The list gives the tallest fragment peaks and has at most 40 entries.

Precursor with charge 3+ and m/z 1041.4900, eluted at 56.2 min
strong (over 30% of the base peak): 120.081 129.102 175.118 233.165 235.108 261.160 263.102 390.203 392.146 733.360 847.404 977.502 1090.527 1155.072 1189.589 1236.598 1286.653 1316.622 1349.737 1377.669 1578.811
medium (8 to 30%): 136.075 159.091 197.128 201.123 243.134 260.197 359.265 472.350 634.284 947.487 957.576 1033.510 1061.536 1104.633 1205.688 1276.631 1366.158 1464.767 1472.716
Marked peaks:
mz,ion
175.118,y1 +R
634.284,y5
947.487,y8 +SLL
1189.589,y10 +EI
1286.653,y11 +P
1472.716,y12 +W
977.502,y16^2+
1155.072,y19^2+ +PEE
1236.598,y20^2+ +Y
1316.622,y21^2+ +C(+57.02)
1366.158,y22^2+ +V
263.102,b2 +DF
392.146,b3 +E
1033.510,y17-NH3^2+
235.108,a2
201.123,internal IS
243.134,internal EI
120.081,F immonium
136.075,Y immonium
159.091,W immonium
Top hit: DFEVC(+57.02)YPEEPLRDWPEISLLTENDR, 99%
Mods: carbamidomethylation on C5
Precursor error: +4.6 ppm
Cleavages seen: 12 of 24
Taxon: Homo sapiens
Neutral mass: 3121.448 Da

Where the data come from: Species sampled: Homo sapiens. The study asks which human proteins physically associate with Amuc_2172, a GCN5-related acetyltransferase from Akkermansia muciniphila that acts as a histone lactylation transferase. HEK293T cells expressing Flag-tagged Amuc_2172 or a control vector were subjected to anti-Flag immunoprecipitation, and the co-purified proteins were identified by LC-MS/MS. Recorded for this sample: strain: HEK293T; material: cells; genotype: control vector; treatment: control (empty vector); extract: anti-Flag immunoprecipitation. Proteolysis was carried out with trypsin. Tandem mass spectra were obtained on Orbitrap Fusion Lumos by means of HCD fragmentation.